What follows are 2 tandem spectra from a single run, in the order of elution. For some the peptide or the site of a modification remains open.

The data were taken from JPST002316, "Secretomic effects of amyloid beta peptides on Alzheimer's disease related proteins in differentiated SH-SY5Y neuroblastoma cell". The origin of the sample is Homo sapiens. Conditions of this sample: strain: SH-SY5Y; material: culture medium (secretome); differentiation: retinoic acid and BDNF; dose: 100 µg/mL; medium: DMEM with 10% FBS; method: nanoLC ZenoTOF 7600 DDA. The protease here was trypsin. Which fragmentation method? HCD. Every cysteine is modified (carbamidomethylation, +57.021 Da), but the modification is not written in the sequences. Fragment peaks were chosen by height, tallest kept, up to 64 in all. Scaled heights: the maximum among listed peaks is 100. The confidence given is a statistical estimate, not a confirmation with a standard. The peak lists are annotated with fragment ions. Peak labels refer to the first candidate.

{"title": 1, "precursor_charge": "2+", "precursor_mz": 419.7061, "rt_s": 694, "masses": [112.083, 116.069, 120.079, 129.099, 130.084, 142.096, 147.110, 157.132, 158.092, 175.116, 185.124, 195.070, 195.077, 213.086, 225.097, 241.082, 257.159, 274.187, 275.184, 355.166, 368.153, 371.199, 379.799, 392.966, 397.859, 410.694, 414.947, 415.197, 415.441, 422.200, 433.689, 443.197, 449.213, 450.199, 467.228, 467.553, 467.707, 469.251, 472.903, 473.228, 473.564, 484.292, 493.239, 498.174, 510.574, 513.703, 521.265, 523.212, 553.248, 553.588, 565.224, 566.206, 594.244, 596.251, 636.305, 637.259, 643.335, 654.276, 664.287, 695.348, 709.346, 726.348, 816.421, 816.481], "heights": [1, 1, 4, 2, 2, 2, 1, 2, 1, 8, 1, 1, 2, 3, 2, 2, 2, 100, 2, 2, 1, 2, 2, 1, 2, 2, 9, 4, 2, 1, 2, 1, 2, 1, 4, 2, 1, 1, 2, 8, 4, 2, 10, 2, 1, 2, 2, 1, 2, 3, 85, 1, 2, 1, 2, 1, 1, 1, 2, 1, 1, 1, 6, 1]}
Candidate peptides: unassigned

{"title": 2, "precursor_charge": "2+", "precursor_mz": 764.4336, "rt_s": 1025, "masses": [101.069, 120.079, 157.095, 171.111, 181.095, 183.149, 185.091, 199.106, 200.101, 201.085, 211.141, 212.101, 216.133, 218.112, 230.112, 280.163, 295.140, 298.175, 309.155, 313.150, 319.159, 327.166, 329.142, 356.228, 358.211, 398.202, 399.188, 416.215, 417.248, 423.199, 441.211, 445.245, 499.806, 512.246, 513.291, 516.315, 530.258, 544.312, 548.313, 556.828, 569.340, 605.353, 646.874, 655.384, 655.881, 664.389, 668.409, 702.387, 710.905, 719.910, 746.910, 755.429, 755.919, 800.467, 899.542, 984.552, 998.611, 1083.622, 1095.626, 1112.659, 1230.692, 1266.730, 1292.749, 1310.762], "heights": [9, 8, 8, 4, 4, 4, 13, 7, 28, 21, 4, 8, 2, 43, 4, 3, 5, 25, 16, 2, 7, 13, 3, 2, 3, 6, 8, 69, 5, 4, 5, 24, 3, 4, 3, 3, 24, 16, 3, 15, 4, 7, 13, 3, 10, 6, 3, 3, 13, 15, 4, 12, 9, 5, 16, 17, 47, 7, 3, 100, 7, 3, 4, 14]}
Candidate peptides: no confident match